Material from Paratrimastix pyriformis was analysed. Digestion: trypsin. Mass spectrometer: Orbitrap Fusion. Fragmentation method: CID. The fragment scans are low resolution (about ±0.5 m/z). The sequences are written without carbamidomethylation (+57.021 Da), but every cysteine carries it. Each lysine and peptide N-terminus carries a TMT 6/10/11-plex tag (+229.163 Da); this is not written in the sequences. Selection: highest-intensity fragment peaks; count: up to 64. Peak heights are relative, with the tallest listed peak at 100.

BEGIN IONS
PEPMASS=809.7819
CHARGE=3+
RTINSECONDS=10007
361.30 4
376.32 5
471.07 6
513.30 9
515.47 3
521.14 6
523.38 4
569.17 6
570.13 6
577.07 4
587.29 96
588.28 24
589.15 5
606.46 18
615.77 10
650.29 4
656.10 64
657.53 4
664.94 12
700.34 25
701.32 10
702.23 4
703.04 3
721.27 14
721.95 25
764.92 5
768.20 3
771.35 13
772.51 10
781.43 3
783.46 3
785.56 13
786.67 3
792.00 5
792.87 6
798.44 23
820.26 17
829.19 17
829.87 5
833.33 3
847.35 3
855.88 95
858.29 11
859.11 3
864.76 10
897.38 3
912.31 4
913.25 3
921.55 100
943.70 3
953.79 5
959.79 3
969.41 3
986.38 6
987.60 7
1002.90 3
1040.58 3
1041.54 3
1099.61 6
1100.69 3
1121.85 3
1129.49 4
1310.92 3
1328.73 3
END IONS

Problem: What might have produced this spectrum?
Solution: {"ALGSVATEAVTVLQSALPEADR": "secure"}

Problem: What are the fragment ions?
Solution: y_3 at 361.30, y_5 at 587.29, y_6 at 700.34, y_7 at 771.35, y_8 at 858.29, y_9 at 986.38, y_10 at 1099.61, y_12^2 at 650.29, b_5 at 657.53, b_11^2 at 615.77, b_12 at 1328.73, b_12^2 at 664.94, b_13^2 at 721.27, b_14^2 at 785.56, b_15^2 at 829.19, b_16^2 at 864.76, y_5-18 at 569.17, b_11-18^2 at 606.46, b_12-18^2 at 656.10, b_15-18^2 at 820.26, b_16-18^2 at 855.88, y_5 M+1 at 588.28, y_6 M+1 at 701.32, y_8 M+1 at 859.11, y_10 M+1 at 1100.69

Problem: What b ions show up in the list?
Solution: b5, b11, b12, b13, b14, b15 and b16.

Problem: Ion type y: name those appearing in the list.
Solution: y3, y5, y6, y7, y8, y9, y10 and y12.